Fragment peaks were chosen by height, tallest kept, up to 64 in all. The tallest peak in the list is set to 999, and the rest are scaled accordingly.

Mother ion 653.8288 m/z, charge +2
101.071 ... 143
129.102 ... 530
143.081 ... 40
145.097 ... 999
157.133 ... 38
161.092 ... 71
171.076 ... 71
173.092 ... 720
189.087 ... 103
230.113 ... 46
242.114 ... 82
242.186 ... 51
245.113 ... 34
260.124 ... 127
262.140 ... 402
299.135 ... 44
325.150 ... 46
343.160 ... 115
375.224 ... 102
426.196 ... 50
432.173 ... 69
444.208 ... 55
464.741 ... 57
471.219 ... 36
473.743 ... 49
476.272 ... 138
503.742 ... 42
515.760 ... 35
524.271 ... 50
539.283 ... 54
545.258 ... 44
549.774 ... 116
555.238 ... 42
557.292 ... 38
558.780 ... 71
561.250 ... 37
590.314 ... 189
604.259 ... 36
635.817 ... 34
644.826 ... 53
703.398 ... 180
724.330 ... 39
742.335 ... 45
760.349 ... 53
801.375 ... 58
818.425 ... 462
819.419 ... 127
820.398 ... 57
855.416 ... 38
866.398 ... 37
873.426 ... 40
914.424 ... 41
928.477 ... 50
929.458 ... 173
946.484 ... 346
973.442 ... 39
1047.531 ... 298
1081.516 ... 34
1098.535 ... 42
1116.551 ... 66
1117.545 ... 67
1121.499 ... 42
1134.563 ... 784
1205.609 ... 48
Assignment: TASTQDLNTLKD
Est. probability: 99%
Mods: none
Elemental formula: C53H91N15O23
Calculated monoisotopic mass: 1305.6412 Da
Mass error: +1.4 ppm
Matched intensity: 78%
Species: Akkermansia muciniphila
Precursor neutral mass: 1305.643 Da
Order not fixed by the main ion series: K11-D12
Ion assignments: imm Q at 101.07, a2 at 145.10, ST-CO internal at 161.09, ST-H2O internal at 171.08, b2 at 173.09, ST internal at 189.09, TQ internal at 230.11, b3-H2O at 242.11, LK internal at 242.19, y2-NH3 at 245.11, b3 at 260.12, y2 at 262.14, b4-H2O at 343.16, y3 at 375.22, STQD internal at 432.17, DLNT internal at 444.21, y8-H2O 2+ at 464.74, b5-H2O at 471.22, y8 2+ at 473.74, y4 at 476.27, y9-NH3 2+ at 515.76, y9 2+ at 524.27, y10-H2O 2+ at 558.78, y5 at 590.31, b6 at 604.26, parent-H2O 2+ at 644.83, y6 at 703.40, y7 at 818.43, b9-H2O at 914.42, y8-H2O at 928.48, y8-NH3 at 929.46, y8 at 946.48, y9 at 1047.53, y10-H2O at 1116.55, y10-NH3 at 1117.55, y10 at 1134.56, y11 at 1205.61

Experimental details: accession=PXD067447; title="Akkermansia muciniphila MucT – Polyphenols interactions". The origin of the sample is Akkermansia muciniphila ATCC BAA-835. The sample: strain: MucT (ATCC BAA-835); material: cells; medium: basal medium; treatment: vehicle control; time: 12 h. Proteolytic enzyme: trypsin. Peptides were fragmented with HCD and the spectra were recorded on Orbitrap Exploris 480.